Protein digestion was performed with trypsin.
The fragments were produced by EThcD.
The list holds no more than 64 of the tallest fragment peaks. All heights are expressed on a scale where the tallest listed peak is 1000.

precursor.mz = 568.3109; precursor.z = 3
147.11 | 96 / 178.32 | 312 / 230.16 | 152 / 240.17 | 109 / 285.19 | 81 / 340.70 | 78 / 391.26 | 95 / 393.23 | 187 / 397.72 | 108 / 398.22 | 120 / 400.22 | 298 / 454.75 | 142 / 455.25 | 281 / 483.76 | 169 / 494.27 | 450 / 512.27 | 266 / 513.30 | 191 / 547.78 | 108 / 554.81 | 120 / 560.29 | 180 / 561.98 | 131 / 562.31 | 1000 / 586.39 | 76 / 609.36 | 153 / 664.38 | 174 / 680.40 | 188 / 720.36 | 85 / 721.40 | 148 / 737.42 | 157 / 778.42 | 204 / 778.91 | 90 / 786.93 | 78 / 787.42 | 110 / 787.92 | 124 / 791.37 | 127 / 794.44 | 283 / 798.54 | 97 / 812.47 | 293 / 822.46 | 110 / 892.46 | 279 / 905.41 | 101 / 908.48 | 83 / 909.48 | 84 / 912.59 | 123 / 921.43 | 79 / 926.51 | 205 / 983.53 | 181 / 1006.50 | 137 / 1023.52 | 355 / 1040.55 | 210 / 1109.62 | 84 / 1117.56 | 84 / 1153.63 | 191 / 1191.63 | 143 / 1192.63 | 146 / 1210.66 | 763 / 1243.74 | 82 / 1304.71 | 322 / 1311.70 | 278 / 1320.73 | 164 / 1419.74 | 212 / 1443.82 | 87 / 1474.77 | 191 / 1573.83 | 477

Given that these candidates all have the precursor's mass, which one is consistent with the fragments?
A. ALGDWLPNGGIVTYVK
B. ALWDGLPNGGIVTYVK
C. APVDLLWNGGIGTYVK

The answer is C, APVDLLWNGGIGTYVK. Matched b, y, c and z ions stand at 9 for A, 9 for B and 35 for C.

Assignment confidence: high, 99%
Labelled peaks: {"562.31": "parent-H2O^3+", "1210.66": "c12", "1573.83": "c15", "494.27": "z4", "1023.52": "b10", "1304.71": "z12", "400.22": "c4", "812.47": "c7", "794.44": "y8", "892.46": "z9", "1311.70": "c13", "1419.74": "z13", "1040.55": "c10", "926.51": "c8", "778.42": "z8", "1153.63": "c11", "1474.77": "c14", "513.30": "c5", "680.40": "y6", "393.23": "z3", "983.53": "c9", "664.38": "z6", "1320.73": "y12", "737.42": "y7", "609.36": "b6", "230.16": "z2", "721.40": "z7", "1192.63": "z11+H", "1191.63": "z11", "454.75": "y9^2+", "1006.50": "b10-NH3", "240.17": "a3", "547.78": "y10^2+", "397.72": "y8^2+", "147.11": "y1", "909.48": "b8", "908.48": "y9", "285.19": "c3", "340.70": "y6^2+"}